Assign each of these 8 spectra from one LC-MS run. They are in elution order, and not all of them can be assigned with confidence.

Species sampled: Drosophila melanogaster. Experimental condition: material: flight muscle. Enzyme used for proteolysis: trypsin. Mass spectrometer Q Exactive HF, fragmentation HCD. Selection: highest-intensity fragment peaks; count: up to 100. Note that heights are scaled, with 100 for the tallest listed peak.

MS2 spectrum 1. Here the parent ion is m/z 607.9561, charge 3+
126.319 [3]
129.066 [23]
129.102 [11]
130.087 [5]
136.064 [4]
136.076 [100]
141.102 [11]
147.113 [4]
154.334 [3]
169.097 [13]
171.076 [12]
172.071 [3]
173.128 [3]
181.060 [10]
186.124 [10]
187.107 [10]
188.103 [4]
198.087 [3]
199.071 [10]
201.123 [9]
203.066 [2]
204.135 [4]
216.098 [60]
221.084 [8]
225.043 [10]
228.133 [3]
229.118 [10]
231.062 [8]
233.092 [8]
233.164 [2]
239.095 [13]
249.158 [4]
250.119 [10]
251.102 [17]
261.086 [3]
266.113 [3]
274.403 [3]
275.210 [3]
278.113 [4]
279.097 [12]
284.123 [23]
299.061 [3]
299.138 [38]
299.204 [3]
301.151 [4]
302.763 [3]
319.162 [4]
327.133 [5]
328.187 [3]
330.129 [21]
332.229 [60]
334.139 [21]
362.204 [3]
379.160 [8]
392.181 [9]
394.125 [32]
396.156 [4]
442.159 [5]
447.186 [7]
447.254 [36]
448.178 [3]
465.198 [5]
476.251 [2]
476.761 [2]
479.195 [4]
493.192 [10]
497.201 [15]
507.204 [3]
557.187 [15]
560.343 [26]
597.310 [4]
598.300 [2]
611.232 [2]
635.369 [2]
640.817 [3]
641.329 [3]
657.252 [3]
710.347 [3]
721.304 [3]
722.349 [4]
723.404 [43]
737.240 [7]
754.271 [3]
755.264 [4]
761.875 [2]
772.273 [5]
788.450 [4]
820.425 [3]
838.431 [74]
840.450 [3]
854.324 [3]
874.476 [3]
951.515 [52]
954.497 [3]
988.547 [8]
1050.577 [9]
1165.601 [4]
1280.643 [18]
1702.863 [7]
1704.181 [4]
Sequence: TNYYDDVIDYIDK[Carbamidomethyl]K (65%); alternatively TNYYDDVIDYIDKK[Carbamidomethyl] (10%)
What each peak is (first sequence):
129.102 → y1-H2O
130.087 → y1-NH3
136.076 → imm Y
147.113 → y1
188.103 → a2
198.087 → b2-H2O
199.071 → b2-NH3
201.123 → internal ID-CO
203.066 → internal DD-CO
216.098 → b2
229.118 → internal ID
231.062 → internal DD
250.119 → internal NY-CO
251.102 → internal YD-CO
278.113 → internal NY
279.097 → internal YD
299.138 → internal YY-CO
301.151 → internal DK[Carbamidomethyl]
327.133 → internal YY
328.187 → internal DVI
330.129 → internal DDV
332.229 → y2
362.204 → y5²⁺
379.160 → b3
392.181 → internal IDY
394.125 → internal YDD
442.159 → internal YYD
447.254 → y3
493.192 → internal YDDV
507.204 → internal DYID
557.187 → internal YYDD
560.343 → y4
640.817 → y10²⁺
657.252 → b5
722.349 → y11²⁺
723.404 → y5
754.271 → b6-H2O
755.264 → b6-NH3
772.273 → b6
820.425 → y6-H2O
838.431 → y6
854.324 → b7-NH3
951.515 → y7
1050.577 → y8
1165.601 → y9
1280.643 → y10

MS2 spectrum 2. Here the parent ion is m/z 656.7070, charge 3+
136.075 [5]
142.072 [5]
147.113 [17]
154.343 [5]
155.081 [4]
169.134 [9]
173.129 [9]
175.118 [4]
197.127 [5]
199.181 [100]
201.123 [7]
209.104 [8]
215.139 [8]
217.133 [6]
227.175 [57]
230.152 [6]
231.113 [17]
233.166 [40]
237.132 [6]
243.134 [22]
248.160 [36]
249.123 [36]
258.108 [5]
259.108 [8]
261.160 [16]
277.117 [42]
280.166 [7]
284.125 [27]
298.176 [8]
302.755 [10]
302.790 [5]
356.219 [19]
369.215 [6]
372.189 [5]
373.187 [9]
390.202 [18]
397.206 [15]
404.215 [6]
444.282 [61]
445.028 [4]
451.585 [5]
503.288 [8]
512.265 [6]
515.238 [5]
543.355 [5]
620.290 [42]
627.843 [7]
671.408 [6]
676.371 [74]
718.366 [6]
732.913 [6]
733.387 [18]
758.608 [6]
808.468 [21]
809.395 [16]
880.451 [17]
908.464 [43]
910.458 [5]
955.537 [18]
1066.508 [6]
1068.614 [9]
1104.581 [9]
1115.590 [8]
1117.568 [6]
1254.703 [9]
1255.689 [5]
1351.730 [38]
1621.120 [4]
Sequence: LLEFIPGEIFHQVPVTK at M+1 (99%)
Species: Drosophila melanogaster | Residues the ladder does not order: G7-E8, P14-V15
What each peak is:
147.113 → y1
155.081 → internal PG
169.134 → internal VP-CO
173.129 → internal VT-CO
197.127 → internal VP
199.181 → a2
201.123 → internal VT
215.139 → internal LE-CO
227.175 → b2
230.152 → y2-H2O
233.166 → internal FI-CO
243.134 → internal LE
248.160 → y2
249.123 → internal EF-CO
259.108 → internal EF-H2O
261.160 → internal FI
277.117 → internal EF
280.166 → internal PVT-H2O
284.125 → internal PGE
298.176 → internal PVT
356.219 → b3
372.189 → internal LEF-H2O
390.202 → internal LEF
397.206 → internal IPGE
444.282 → y4
503.288 → b4
512.265 → internal FHQV
543.355 → y5
627.843 → y11²⁺
671.408 → y6
676.371 → y12²⁺
732.913 → y13²⁺
808.468 → y7
955.537 → y8
1068.614 → y9
1351.730 → y12

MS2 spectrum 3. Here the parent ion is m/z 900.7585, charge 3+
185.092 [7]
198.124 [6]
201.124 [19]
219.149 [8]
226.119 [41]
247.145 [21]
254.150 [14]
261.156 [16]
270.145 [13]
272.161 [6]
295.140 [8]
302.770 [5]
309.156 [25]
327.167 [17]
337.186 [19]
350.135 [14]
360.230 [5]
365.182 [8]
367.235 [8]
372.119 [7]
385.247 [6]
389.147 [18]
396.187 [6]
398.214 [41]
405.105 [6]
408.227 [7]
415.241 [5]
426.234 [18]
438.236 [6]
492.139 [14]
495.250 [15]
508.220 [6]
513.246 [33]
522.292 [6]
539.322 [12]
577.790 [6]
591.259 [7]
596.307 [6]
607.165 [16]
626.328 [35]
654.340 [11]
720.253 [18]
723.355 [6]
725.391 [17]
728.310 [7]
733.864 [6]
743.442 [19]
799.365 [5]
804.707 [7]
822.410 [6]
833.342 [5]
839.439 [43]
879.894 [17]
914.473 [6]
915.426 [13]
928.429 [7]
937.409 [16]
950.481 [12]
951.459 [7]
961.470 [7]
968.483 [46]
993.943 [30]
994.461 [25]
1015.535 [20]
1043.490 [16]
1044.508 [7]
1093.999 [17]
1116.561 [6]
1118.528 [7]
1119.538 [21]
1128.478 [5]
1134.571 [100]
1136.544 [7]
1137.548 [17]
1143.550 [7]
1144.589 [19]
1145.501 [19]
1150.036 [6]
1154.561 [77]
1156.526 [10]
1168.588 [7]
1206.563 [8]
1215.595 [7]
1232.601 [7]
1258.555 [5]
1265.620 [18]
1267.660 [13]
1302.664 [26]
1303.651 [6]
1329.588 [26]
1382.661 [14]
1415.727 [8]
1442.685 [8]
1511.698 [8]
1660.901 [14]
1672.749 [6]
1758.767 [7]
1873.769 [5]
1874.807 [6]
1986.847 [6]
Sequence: LSSPQTVIDSC[Carbamidomethyl]EDIWENVLDHNK at M+1 (99%)
Residues the ladder does not order: L1-S2, P4-Q5, S10-C11, N22-K23
What each peak is:
201.124 → b2
261.156 → y2
270.145 → b3-H2O
309.156 → internal PQT-H2O
327.167 → internal PQT
398.214 → y3
405.105 → internal C[Carbamidomethyl]ED
426.234 → internal PQTV
492.139 → internal DSC[Carbamidomethyl]E
495.250 → b5-H2O
513.246 → y4
539.322 → internal PQTVI
577.790 → y9²⁺
596.307 → b6-H2O
626.328 → y5
725.391 → y6
804.707 → y20³⁺
822.410 → y7-NH3
839.439 → y7
879.894 → y14²⁺
937.409 → y15²⁺
950.481 → y8-H2O
951.459 → y8-NH3
968.483 → y8
993.943 → y16²⁺
1043.490 → y17²⁺
1093.999 → y18²⁺
1136.544 → y9-H2O
1137.548 → y9-NH3
1154.561 → y9
1206.563 → y20²⁺
1267.660 → y10
1382.661 → y11
1511.698 → y12
1758.767 → y14
1873.769 → y15
1986.847 → y16

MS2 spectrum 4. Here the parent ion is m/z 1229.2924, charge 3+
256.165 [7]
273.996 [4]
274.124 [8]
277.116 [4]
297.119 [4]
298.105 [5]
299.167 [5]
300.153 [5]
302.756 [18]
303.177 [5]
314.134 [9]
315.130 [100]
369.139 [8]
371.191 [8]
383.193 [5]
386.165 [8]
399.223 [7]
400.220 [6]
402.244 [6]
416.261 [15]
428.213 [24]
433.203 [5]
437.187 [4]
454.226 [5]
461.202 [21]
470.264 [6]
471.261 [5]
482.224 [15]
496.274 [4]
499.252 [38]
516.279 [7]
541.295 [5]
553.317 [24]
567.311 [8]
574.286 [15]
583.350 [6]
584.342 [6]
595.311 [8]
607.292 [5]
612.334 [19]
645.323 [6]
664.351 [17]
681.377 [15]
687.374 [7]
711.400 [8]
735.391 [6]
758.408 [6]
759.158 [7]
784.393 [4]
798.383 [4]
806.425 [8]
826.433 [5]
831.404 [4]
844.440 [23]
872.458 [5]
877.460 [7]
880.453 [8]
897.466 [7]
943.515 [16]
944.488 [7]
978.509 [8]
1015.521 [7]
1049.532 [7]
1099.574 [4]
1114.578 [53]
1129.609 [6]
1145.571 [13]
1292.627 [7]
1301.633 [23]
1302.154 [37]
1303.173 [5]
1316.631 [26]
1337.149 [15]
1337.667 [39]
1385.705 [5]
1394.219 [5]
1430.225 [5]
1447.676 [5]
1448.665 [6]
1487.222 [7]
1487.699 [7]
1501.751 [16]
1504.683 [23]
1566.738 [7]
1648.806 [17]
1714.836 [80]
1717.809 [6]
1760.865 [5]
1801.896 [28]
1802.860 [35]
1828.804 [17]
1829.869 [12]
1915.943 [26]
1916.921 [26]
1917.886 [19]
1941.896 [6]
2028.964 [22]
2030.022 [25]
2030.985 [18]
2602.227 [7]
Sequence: NEAIALVDAIAPTDFILNSPLGMSDGNVYQHLQR at M+3 (95%); alternatively NEAIALVDAIAPTDFILN[Deamidated]SPLGMSDGNVYQHLQR at M+2 (5%)
Species: Drosophila melanogaster | Residues the ladder does not order: N1-A3, P12-I16, P20-L21, S24-D25, G26-N27, Q33-R34
What each peak is (first sequence):
256.165 → internal AIA
297.119 → b3-H2O
298.105 → b3-NH3
300.153 → internal DAI
303.177 → y2
314.134 → internal PTD
315.130 → b3
371.191 → internal DAIA
386.165 → internal DGNV
399.223 → internal ALVD
400.220 → a4
416.261 → y3
428.213 → b4
461.202 → internal PTDF
482.224 → b5-NH3
499.252 → b5
553.317 → y4
574.286 → internal PTDFI
584.342 → a6
595.311 → b6-NH3
612.334 → b6
664.351 → y5-NH3
681.377 → y5
687.374 → internal PTDFIL
711.400 → b7
826.433 → b8
844.440 → y6
880.453 → b9-NH3
897.466 → b9
943.515 → y7
1114.578 → y9
1292.627 → y23-H2O²⁺
1301.633 → y23²⁺
1316.631 → y11
1337.149 → y24²⁺
1447.676 → y12
1487.699 → y13-NH3
1504.683 → y13
1714.836 → y15
1801.896 → y16
1915.943 → y17
2028.964 → y18
2602.227 → y23

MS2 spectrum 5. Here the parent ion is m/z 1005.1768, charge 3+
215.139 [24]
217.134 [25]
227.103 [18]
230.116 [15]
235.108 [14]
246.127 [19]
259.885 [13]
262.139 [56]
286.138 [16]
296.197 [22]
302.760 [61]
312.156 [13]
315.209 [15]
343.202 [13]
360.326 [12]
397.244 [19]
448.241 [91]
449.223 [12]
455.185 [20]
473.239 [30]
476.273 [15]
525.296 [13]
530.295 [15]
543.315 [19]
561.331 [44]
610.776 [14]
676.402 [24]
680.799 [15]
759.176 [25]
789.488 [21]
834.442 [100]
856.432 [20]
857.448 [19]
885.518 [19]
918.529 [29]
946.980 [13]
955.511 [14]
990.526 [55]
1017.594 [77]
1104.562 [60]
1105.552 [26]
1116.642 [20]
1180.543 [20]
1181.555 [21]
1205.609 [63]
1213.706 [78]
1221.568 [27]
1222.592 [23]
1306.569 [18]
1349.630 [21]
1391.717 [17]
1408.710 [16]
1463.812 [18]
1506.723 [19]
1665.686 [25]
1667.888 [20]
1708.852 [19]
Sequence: VTLTQPFLDITNYDWTNGVC[Carbamidomethyl]ILSVDK at M+1 (90%)
Species: Drosophila melanogaster | Residues the ladder does not order: V1-Q5, P6-Y13, G18-V19, C20-I21, S23-V24, D25-K26
What each peak is:
262.139 → y2
296.197 → b3-H2O
343.202 → y3-H2O
397.244 → b4-H2O
448.241 → y4
473.239 → internal PFLD
525.296 → b5-H2O
543.315 → b5
561.331 → y5
834.442 → y7
990.526 → y9
1104.562 → y10
1205.609 → y11
1391.717 → y12
1506.723 → y13

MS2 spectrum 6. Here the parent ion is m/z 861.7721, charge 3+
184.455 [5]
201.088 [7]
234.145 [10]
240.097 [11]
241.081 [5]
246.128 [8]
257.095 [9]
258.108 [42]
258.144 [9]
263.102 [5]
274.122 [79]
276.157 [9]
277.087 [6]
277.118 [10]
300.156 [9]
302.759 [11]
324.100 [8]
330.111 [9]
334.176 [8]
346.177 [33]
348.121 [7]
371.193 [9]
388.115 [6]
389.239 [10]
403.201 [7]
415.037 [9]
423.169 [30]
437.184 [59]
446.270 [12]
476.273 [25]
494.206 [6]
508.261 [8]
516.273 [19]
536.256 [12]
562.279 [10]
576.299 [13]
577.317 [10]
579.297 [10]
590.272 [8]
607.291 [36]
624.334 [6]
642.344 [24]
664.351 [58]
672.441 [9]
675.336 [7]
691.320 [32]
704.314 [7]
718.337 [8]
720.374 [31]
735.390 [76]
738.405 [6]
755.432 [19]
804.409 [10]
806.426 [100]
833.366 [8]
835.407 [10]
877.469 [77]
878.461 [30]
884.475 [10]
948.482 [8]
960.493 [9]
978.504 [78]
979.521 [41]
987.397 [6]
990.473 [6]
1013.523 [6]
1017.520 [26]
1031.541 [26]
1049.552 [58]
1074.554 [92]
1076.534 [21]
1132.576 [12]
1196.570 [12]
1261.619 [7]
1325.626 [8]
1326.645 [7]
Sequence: LGAEVTAIEFM[Oxidation]DTIGGVGIDNEVSK at M+2 (90%)
Species: Drosophila melanogaster | Residues the ladder does not order: L1-E4, V5-A7, M11-I14, V17-G18, N21-V23, S24-K25
What each peak is:
234.145 → y2
371.193 → b4
576.299 → y5
624.334 → b7-H2O
642.344 → b7
691.320 → y6
755.432 → b8
804.409 → y7
884.475 → b9
960.493 → y9
1013.523 → b10-H2O
1017.520 → y10
1031.541 → b10
1074.554 → y11

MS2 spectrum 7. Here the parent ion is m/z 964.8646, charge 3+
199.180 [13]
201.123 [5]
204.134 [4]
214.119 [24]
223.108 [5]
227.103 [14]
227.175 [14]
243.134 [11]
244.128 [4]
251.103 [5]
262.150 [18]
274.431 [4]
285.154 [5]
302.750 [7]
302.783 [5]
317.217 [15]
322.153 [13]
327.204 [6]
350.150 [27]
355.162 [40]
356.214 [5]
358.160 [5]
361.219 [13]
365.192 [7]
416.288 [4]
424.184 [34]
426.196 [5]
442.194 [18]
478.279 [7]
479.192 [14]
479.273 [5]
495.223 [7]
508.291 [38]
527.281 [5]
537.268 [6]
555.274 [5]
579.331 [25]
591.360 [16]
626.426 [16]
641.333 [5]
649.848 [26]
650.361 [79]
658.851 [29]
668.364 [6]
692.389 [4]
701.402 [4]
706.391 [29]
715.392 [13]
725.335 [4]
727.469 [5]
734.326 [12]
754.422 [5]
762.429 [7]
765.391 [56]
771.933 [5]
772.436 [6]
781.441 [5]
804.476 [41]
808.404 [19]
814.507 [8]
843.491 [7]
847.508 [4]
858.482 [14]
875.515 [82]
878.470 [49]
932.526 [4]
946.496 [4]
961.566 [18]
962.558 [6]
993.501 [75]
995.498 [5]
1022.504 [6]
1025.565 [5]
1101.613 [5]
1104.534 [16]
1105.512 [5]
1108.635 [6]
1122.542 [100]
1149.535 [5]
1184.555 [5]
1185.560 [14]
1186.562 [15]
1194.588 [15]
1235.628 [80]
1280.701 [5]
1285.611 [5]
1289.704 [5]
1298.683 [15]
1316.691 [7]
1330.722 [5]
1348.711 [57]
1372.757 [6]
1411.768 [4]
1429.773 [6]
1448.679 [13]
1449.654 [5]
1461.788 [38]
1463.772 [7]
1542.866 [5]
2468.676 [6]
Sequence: LNHLLNVAPEQSIILLEDIDAAFVSR at M+2 (99%)
Residues the ladder does not order: L1-H3, N6-V7, P9-E10, Q11-S12, S25-R26
What each peak is:
199.180 → internal LL-CO
201.123 → internal SI
214.119 → internal NV
227.103 → internal PE
227.175 → internal LL
243.134 → internal LE
262.150 → y2
285.154 → internal NVA
327.204 → internal LNV
355.162 → internal PEQ
358.160 → internal LED
361.219 → y3
365.192 → b3
426.196 → internal APEQ
442.194 → internal PEQS
478.279 → b4
508.291 → y4
555.274 → internal PEQSI
579.331 → y5
591.360 → b5
649.848 → b12-H2O²⁺
650.361 → y6
658.851 → b12²⁺
668.364 → internal PEQSII
706.391 → b13-H2O²⁺
715.392 → b13²⁺
765.391 → y7
771.933 → b14²⁺
772.436 → b14²⁺ M+1
804.476 → b7
858.482 → b8-NH3
875.515 → b8
878.470 → y8
993.501 → y9
1101.613 → b10
1104.534 → y10-H2O
1105.512 → y10-NH3
1122.542 → y10
1235.628 → y11
1298.683 → b12-H2O
1316.691 → b12
1348.711 → y12
1411.768 → b13-H2O
1429.773 → b13
1461.788 → y13
1542.866 → b14

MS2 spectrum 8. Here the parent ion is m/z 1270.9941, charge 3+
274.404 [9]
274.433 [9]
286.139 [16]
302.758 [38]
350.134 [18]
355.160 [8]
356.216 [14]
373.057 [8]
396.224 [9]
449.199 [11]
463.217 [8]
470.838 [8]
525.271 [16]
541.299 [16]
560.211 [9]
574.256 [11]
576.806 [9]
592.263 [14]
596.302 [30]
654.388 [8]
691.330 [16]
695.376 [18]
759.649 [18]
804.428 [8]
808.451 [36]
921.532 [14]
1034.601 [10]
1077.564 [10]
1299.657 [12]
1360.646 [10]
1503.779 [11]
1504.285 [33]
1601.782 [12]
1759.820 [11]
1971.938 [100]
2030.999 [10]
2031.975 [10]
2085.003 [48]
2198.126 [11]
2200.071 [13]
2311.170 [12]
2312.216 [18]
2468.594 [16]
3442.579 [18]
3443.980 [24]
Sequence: IEIYGEVPAVAADAVLILPDYVEEYTFERPGELK at M+2 (60%)
What each peak is:
286.139 → internal GEV
350.134 → internal YGE
356.216 → b3
449.199 → internal YGEV
463.217 → internal EIYG
804.428 → b7
1759.820 → y14
1971.938 → y16
2085.003 → y17
2198.126 → y18
2311.170 → y19
2312.216 → b22